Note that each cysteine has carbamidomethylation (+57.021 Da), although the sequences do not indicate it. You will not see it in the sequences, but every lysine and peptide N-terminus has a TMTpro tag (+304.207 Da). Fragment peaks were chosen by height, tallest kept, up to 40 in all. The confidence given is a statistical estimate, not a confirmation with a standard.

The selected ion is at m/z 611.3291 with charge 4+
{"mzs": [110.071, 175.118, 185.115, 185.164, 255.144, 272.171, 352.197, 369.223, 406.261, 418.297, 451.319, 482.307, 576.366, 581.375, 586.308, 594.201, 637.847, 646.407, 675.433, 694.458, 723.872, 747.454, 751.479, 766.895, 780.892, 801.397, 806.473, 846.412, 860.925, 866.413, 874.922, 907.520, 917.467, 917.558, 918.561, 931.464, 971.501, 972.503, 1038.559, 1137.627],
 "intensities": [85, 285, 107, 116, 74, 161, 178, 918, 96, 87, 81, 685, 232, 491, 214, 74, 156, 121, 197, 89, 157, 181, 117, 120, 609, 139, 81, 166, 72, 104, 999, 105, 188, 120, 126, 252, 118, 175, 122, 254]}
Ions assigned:
175.118  y1
272.171  y2
369.223  y3
185.115  y3²⁺
482.307  y4
581.375  y5
694.458  y6
751.479  y7
406.261  b1
576.366  b3
675.433  b4
806.473  b5
907.520  b6
1038.559  b7
1137.627  b8
637.847  b9²⁺
723.872  b11²⁺
780.892  b12²⁺
846.412  b13²⁺
874.922  b14²⁺
931.464  b15²⁺
255.144  y2-NH3
352.197  y3-NH3
866.413  b14-NH3²⁺
110.071  imm(H)
ID: TIGVMTMVHGDNMGLVLPPR
Probability: 0.99
Molecular formula: C100[13C]7H181N27[15N]2O29S3
Mass error: -1.8 ppm
Bonds covered: 17 of 19
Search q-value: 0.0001
Protein's organism: Homo sapiens
Order not fixed by the main ion series: I2-G3, G10-D11

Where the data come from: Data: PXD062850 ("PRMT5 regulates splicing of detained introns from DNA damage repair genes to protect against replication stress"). Taxonomy: Homo sapiens. Recorded for this sample: material: Merkel cell carcinoma cells. Protease: trypsin. Setup: Orbitrap Eclipse, HCD.